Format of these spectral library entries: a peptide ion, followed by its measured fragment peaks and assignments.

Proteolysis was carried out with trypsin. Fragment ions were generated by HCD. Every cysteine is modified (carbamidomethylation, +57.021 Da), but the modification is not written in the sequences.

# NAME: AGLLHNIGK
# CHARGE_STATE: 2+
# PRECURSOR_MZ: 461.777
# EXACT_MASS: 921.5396
m/z (Th);I(rel);Annotation
141.07;14;
143.12;6;
147.11;28;y1
159.06;5;
159.08;100;
159.09;18;
173.13;5;
175.07;11;
186.12;5;y2-H2O
187.07;80;
187.09;5;
197.13;5;
199.18;6;
200.14;6;
202.11;7;
204.13;30;y2
216.13;5;y4++
217.13;6;
218.15;18;
234.14;33;
235.09;6;
242.15;28;b3
244.12;24;
245.08;6;
245.13;12;
249.12;6;
251.15;7;
252.11;25;
258.12;11;
261.20;6;
262.13;48;
278.15;7;
284.66;11;y5++
316.17;14;
324.14;6;
341.21;16;y6++
345.18;16;
359.03;49;
363.19;15;
365.19;16;internal-LHN
373.15;6;
397.75;7;y7++
426.26;22;y8++
429.09;21;
431.26;29;y4
444.22;58;
450.28;5;
478.21;43;
478.27;5;internal-LLHN
482.28;5;
492.29;6;b5
507.26;14;
550.31;5;
552.29;5;
568.32;56;y5
590.30;5;
606.34;12;b6
608.31;30;
645.35;13;
664.29;54;
681.40;32;y6
721.39;7;
735.33;48;
794.49;6;y7
//
Assignment confidence: almost certain, 99%

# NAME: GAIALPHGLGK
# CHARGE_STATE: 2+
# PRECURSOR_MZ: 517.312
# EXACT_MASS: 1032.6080
m/z (Th);I(rel);Annotation
147.11;3;y1
155.08;2;
157.13;11;internal-AI-CO
169.13;12;
175.12;5;
178.09;2;
185.13;16;internal-AI
187.11;2;y2-NH3
197.13;10;
201.12;2;
204.13;8;y2
214.15;2;a3
217.11;2;
223.11;6;
235.12;13;internal-PH
242.15;54;b3
242.17;3;
272.12;2;
285.19;10;a4
290.16;2;
292.14;6;internal-PHG
304.68;8;y6++
308.17;2;internal-HGL
310.21;2;
313.19;36;b4
336.17;2;
374.24;25;y4
381.25;3;
391.73;11;
393.19;2;
396.74;3;y8++
398.28;3;
405.22;12;internal-LPHG
432.26;3;
453.28;3;y9++
462.25;9;internal-PHGLG
476.26;2;
480.25;2;
492.02;2;
493.29;3;
499.29;3;
503.27;2;
511.30;20;y5
521.28;9;
586.33;25;
589.35;8;
590.34;17;
603.33;2;
608.35;100;y6
608.45;2;
617.37;2;
646.36;2;
647.35;3;
685.40;9;
716.41;3;
721.43;18;y7
782.45;18;
792.47;41;y8
834.35;2;
845.45;2;
846.44;2;
905.57;3;
906.57;3;
932.49;9;
//
Assignment confidence: almost certain, 99%

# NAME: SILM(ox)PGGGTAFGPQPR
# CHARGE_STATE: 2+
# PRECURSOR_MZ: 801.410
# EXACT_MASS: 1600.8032
m/z (Th);I(rel);Annotation
159.09;2;
171.11;1;
173.13;12;a2
175.12;1;y1
180.10;11;
180.36;1;
197.13;2;
201.12;19;b2
244.10;1;
249.09;3;
261.13;10;internal-LM(ox)
272.17;2;y2
292.13;1;
296.20;2;b3-H2O
309.95;1;
314.21;28;b3
330.14;1;
348.16;3;
352.16;1;
352.72;1;
376.71;1;
402.21;6;
461.24;7;b4
554.30;7;y5
562.27;1;
571.29;14;y12++
576.79;2;
612.82;4;
613.31;5;
644.82;3;y13++
701.37;7;y6
769.41;8;parent-CH4SO++
769.91;9;parent-CH4SO++ isotope
772.41;6;y7
930.49;3;y9
987.50;9;y10
1044.53;12;y11
1116.46;2;
1123.57;2;y12-H2O
1124.54;3;y12-NH3
1141.57;100;y12
1224.62;2;y13-CH4SO
1288.63;2;
//
Assignment confidence: almost certain, 99%

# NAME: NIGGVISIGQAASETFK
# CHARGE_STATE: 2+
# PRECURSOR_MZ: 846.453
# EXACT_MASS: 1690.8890
m/z (Th);I(rel);Annotation
147.11;33;y1
180.10;23;
183.11;10;
197.13;10;
200.14;81;a2
201.12;21;
214.12;19;internal-GGV
218.15;17;
228.13;60;b2
229.12;18;
233.10;26;
234.14;29;
249.16;26;
261.09;100;
328.16;9;internal-GQAA
342.18;41;b4
345.18;19;
357.25;21;
363.19;10;
396.22;34;
398.15;9;
413.25;11;a5
414.27;50;
424.16;47;
426.15;27;
441.25;11;b5
453.23;19;
462.26;25;
524.27;18;y4
527.36;29;
539.33;51;
572.31;18;
611.31;22;y5
657.37;10;
662.34;18;
682.34;21;y6
686.39;44;
687.38;55;
712.24;19;
753.38;19;y7
763.38;61;
800.47;22;
862.45;25;
916.52;9;
929.51;9;
932.46;27;
938.46;67;y9
963.50;9;
1020.52;26;
1043.55;31;
1044.54;19;
1051.54;17;y10
1134.57;36;
1138.57;57;y11
1157.60;81;
1205.58;10;
1232.56;17;
1249.61;10;
1251.67;40;y12
1270.68;28;
1334.65;11;
1433.73;11;
1464.76;11;y15
1465.77;18;y15 isotope
//
Assignment confidence: almost certain, 99%

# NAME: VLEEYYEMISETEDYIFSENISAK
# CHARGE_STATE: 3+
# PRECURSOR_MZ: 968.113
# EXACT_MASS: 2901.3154
m/z (Th);I(rel);Annotation
147.11;6;y1
185.16;8;a2
189.09;2;internal-SE-CO
200.14;3;y2-H2O
213.16;7;b2
217.08;13;internal-SE
218.15;5;y2
231.10;4;internal-ET
249.16;4;
259.09;4;internal-EE
293.11;7;internal-EY
300.12;3;
305.18;37;y3
306.52;3;
331.13;6;internal-SEN
346.13;16;internal-TED
372.18;4;internal-LEE
424.16;4;
456.18;7;internal-EYY
471.25;12;b4
532.31;13;y5
544.19;5;
562.20;7;
634.31;4;b5
661.35;13;y6
707.25;4;
748.38;47;y7
797.37;6;b6
829.35;6;
849.42;5;
877.44;5;y8-H2O
878.43;5;y8-NH3
895.45;100;y8
926.41;15;b7
958.39;7;
1008.53;34;y9
1029.46;5;a8
1052.50;6;
1057.45;25;b8
1170.55;15;b9
1171.57;19;
1286.62;17;y11
2175.21;5;
2461.53;5;
//
Assignment confidence: almost certain, 99%